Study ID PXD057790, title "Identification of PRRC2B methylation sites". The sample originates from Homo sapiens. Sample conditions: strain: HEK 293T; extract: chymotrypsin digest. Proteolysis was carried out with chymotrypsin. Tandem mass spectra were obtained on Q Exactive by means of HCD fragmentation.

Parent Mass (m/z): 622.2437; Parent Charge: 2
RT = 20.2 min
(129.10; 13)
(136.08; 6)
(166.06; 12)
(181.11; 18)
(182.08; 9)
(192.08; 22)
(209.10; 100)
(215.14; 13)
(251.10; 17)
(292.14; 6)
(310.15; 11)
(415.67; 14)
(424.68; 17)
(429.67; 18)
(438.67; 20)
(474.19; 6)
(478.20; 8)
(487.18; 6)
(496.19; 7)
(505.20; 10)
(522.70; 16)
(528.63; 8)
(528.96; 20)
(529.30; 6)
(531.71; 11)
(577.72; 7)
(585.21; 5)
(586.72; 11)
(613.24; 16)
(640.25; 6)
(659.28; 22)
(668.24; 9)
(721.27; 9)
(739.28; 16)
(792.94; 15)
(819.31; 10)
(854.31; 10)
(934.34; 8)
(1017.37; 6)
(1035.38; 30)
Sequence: AHTDC(cam)PGHADY
Match probability: 99%
Precursor error: +0.4 ppm | Intensity explained: 66% | Protein: Elongation factor Tu, mitochondrial (TUFM, P49411) | Protein's organism: Homo sapiens
Marked peaks:
(129.10; 13) none
(136.08; 6) imm Y
(166.06; 12) none
(181.11; 18) a2
(182.08; 9) y1
(192.08; 22) none
(209.10; 100) b2
(215.14; 13) none
(251.10; 17) none
(292.14; 6) b3-H2O
(310.15; 11) b3
(415.67; 14) none
(424.68; 17) none
(429.67; 18) b8-H2O 2+
(438.67; 20) b8 2+
(474.19; 6) b9 2+
(478.20; 8) internal PGHAD
(487.18; 6) none
(496.19; 7) none
(505.20; 10) y4
(522.70; 16) b10-H2O 2+
(528.63; 8) none
(528.96; 20) none
(529.30; 6) none
(531.71; 11) b10 2+
(577.72; 7) y10-H2O 2+
(585.21; 5) b5
(586.72; 11) y10 2+
(613.24; 16) p-H2O 2+
(640.25; 6) none
(659.28; 22) y6
(668.24; 9) none
(721.27; 9) b7-H2O
(739.28; 16) b7
(792.94; 15) none
(819.31; 10) y7
(854.31; 10) none
(934.34; 8) y8
(1017.37; 6) y9-H2O
(1035.38; 30) y9